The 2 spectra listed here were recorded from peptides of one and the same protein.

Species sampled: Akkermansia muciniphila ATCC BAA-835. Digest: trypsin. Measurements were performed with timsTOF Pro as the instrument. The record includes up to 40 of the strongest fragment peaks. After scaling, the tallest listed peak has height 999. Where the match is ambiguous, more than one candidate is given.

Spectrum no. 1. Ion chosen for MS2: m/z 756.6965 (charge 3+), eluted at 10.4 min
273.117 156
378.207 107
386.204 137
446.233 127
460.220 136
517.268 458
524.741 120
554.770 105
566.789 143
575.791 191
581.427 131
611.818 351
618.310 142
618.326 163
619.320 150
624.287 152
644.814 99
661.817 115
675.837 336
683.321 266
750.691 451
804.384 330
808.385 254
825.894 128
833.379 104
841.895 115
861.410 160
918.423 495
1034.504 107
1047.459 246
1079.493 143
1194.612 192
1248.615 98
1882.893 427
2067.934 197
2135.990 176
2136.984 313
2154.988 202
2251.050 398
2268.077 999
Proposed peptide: LSGQAEVHVTQAEGGGETAEAAR
Conf.: 99%
Matched peaks:
- y(4), 446.233
- y(5), 517.268
- y(6), 618.326
- y(8), 804.384
- y(9), 861.410
- y(10), 918.423
- y(11), 1047.459
- y(17)²⁺, 841.895
- y(19), 1882.893
- y(21), 2067.934
- y(21)²⁺, 1034.504
- y(22), 2154.988
- b(4), 386.204
- b(11)²⁺, 575.791
- b(13)²⁺, 675.837
- b(17)²⁺, 825.894
- y(17)-NH3²⁺, 833.379
- y(22)-H2O, 2136.984
- b(11)-H2O²⁺, 566.789
- p-H2O³⁺, 750.691
- p, 2268.077
- int. SGQ, 273.117

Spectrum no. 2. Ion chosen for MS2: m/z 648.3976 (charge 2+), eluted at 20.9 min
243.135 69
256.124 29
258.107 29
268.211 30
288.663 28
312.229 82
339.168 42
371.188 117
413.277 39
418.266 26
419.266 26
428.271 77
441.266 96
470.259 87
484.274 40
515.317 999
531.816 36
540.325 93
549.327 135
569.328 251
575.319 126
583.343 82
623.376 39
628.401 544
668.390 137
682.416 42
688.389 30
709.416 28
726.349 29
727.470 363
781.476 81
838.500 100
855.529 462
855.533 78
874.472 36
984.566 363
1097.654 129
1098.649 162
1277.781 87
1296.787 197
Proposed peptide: VVLEQVLPSALK
Conf.: 99%
Matched peaks:
- y(4), 418.266
- y(5), 515.317
- y(6), 628.401
- y(7), 727.470
- y(8), 855.529
- y(8)²⁺, 428.271
- y(9), 984.566
- y(10), 1097.654
- y(10)²⁺, 549.327
- b(3), 312.229
- b(4), 441.266
- b(5), 569.328
- b(6), 668.390
- b(7), 781.476
- y(8)-NH3, 838.500
- y(8)-H2O²⁺, 419.266
- y(9)-NH3²⁺, 484.274
- y(10)-H2O²⁺, 540.325
- a(4), 413.277
- int. LE, 243.135
- int. EQ, 258.107
- int. VLEQ, 470.259
- y(10) 13C, 1098.649

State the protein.
Sialate O-acetylesterase domain-containing protein (Amuc_0837, B2UQD5).

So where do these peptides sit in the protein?
LSGQAEVHVTQAEGGGETAEAAR (429-451), VVLEQVLPSALK (452-463).

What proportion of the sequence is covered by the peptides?
Sequence coverage: 35/518 residues, 7%.